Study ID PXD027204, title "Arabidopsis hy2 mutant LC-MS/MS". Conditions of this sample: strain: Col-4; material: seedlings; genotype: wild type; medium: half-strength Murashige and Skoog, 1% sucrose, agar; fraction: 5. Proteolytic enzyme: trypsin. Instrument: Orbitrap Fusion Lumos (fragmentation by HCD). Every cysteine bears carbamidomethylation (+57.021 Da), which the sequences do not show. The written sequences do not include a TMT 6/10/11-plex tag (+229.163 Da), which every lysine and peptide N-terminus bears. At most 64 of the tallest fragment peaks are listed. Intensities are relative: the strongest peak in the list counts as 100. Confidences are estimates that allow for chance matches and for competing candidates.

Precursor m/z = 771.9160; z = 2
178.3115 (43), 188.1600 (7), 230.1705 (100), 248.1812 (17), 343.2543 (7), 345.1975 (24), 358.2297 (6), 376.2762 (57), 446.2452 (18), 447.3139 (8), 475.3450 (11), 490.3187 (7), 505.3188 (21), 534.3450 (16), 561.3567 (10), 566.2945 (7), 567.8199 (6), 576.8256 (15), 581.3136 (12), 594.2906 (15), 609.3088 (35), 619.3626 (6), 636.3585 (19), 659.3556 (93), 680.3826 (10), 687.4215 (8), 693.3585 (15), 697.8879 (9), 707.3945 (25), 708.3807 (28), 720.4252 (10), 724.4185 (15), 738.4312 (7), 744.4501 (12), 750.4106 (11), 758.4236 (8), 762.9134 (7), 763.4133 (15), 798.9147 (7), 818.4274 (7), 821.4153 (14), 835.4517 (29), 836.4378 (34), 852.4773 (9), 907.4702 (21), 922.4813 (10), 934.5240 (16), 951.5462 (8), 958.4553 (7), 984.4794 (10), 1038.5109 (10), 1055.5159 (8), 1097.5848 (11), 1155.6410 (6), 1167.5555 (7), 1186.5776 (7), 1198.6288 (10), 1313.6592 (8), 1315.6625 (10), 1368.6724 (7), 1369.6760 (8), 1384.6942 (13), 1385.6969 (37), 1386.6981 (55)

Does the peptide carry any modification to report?
No, there is none to report.

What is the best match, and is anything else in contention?
DTYVQAMEK
How sure: very strong
Next best: none found

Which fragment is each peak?
ion	m/z
cleaved tag	230.1705
y1	376.2762
b3	609.3088
b5	836.4378
y5	835.4517
b4	708.3807
y4	707.3945
b1	345.1975
y2	505.3188
b6	907.4702
y3	636.3585
b2	446.2452
y6	934.5240
a3	581.3136
y7	1097.5848
a4	680.3826
y8	1198.6288
b7	1038.5109
b8	1167.5555
b5-18	818.4274
prec-18(2+)	762.9134

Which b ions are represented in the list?
b1, b2, b3, b4, b5, b6, b7 and b8.

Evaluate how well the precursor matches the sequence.
The expected m/z is 771.9155, making the error +0.6 ppm.

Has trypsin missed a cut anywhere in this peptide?
No, none.

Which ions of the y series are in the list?
y1, y2, y3, y4, y5, y6, y7 and y8.